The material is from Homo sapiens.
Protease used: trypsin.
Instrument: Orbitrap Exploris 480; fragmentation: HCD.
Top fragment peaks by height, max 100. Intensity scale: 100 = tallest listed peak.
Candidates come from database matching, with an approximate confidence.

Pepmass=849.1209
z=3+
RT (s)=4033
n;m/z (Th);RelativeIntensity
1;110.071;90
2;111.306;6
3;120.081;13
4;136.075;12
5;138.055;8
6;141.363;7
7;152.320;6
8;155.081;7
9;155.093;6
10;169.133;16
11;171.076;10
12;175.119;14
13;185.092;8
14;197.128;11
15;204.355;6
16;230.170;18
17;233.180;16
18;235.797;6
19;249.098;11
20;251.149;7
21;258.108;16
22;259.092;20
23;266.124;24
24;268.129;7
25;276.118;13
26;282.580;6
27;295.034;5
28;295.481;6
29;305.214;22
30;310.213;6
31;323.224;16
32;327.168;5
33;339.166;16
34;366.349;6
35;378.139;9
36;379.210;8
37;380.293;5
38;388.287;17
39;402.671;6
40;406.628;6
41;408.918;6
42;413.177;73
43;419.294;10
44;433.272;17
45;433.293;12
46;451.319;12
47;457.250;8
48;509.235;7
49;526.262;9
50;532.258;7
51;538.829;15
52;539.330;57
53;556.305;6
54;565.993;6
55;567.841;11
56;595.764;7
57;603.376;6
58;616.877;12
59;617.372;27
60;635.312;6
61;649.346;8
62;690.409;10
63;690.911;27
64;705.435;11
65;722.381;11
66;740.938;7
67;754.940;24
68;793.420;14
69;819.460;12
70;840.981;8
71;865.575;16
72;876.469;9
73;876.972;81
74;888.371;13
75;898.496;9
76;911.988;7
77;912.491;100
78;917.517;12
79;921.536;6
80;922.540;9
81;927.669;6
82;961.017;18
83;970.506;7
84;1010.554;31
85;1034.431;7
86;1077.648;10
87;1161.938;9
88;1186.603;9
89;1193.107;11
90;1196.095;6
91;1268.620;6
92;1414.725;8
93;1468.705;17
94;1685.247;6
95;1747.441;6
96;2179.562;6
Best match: (tmtpro)-QK(tmtpro)PDGVFQEDAPVIHQE
Confidence: very strong, 99%
Formula: C101[13C]14H179N25[15N]4O35 | Explained intensity: 60% | Cleavages seen: 14 of 16 | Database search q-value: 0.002 | Protein's organism: Homo sapiens | Precursor neutral mass: 2544.341 Da | Order taken from the database: P3-D4, Q16-E17
Peaks accounted for: y2+ 276.118 | y3+ 413.177 | y4+ 526.262 | y6+ 722.381 | y7+ 793.420 | y13+ 1468.705 | b1+ 433.272 | b2+ 865.575 | b2++ 433.293 | b4+ 1077.648 | b4++ 539.330 | b5++ 567.841 | b6++ 617.372 | b7++ 690.911 | b8++ 754.940 | b9++ 819.460 | b10++ 876.972 | b11++ 912.491 | b12++ 961.017 | b13++ 1010.554 | y2-H2O+ 258.108 | y2-NH3+ 259.092 | y4-NH3+ 509.235 | int PV-CO 169.133 | int PV 197.128 | int IH 251.149 | int HQ 266.124 | int PVI 310.213 | int IHQ 379.210 | imm(H) 110.071 | imm(F) 120.081 | whole tag 305.214